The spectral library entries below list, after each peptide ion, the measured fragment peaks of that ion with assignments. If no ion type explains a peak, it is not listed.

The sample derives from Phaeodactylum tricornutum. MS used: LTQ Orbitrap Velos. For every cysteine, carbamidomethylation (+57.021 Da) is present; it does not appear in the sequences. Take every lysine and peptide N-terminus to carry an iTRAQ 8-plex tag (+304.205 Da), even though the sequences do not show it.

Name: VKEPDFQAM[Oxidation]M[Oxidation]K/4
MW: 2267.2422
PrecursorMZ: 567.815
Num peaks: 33
101.071 10 immonium Q
185.092 3 int. PD-28
213.087 12 int. PD
267.679 5 y2-64^2
276.134 3 int. FQ
299.680 6 y2^2
305.215 6 tag ion
341.196 8 y3-64^2
360.157 5 int. PDF
373.196 16 y3^2
376.716 11 y4-64^2
404.279 15 b1
408.716 8 y4^2
418.793 25 b2^2
451.316 40 y1
483.312 89 b3^2
488.214 10 int. PDFQ
534.352 23 y2-64
551.819 8 parent-64^4
552.066 9 parent-64^4+i
562.346 5 int. KE
580.349 4 b5-18^2
589.353 100 b5^2
598.351 34 y2
662.886 44 b6^2
681.388 14 y3-64
726.917 53 b7^2
745.388 10 y3
752.423 14 y4-64
753.919 7 b8-17^2
762.437 34 b8^2
816.426 5 y4
835.955 8 b9^2
Conf.: 0.99

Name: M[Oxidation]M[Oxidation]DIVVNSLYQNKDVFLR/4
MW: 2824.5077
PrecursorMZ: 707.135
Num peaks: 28
136.076 11 immonium Y
175.119 23 y1
201.123 14 int. SL
214.119 10 int. VN
263.070 21 int. M[Oxidation]D
435.269 15 y3
452.244 38 b1
534.337 23 y4
598.357 14 y7^2
649.366 16 y5
650.308 18 b3-64
662.385 25 y8^2
714.307 84 b3
743.919 68 y9^2
763.391 13 b4-64
800.460 32 y10^2
827.392 67 b4
843.976 40 y11^2
862.468 16 b5-64
891.993 10 y12-18^2
892.489 15 y12-17^2
900.998 100 y12^2
926.459 65 b5
950.532 50 y13^2
991.558 21 y14-17^2
1000.063 41 y14^2
1025.533 14 b6
1486.820 12 y9
Conf.: 0.99